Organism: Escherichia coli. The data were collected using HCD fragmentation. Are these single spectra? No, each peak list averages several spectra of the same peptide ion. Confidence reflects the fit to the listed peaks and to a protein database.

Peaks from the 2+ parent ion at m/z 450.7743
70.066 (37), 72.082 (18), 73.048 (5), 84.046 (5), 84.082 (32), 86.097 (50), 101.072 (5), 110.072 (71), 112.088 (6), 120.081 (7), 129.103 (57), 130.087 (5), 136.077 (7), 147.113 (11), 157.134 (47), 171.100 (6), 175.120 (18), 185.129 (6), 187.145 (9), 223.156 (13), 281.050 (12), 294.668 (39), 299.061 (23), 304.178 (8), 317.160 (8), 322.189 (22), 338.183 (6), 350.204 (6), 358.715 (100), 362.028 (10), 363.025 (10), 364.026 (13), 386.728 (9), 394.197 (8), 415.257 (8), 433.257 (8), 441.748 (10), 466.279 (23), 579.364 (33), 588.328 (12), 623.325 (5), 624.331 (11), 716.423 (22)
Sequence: AIHIYRK (confident)
Monoisotopic mass: 899.5341 Da; Cleavages seen: 5 of 6; Source protein: Spermidine N(1)-acetyltransferase (speG, P0A951); Residues: 131-137; Species: Escherichia coli
Explained peaks: 147.113 [y_1] | 466.279 [y_3] | 579.364 [y_4] | 716.423 [y_5] | 358.715 [y_5(2+)] | 415.257 [y_6(2+)] | 185.129 [b_2] | 322.189 [b_3] | 129.103 [y_1-H2O] | 130.087 [y_1-NH3] | 350.204 [y_5-NH3(2+)] | 304.178 [b_3-H2O] | 157.134 [a_2] | 433.257 [int IYR] | 84.082 [imm K-NH3] | 86.097 [imm L/I] | 110.072 [imm H] | 112.088 [imm R-NH3] | 136.077 [imm Y]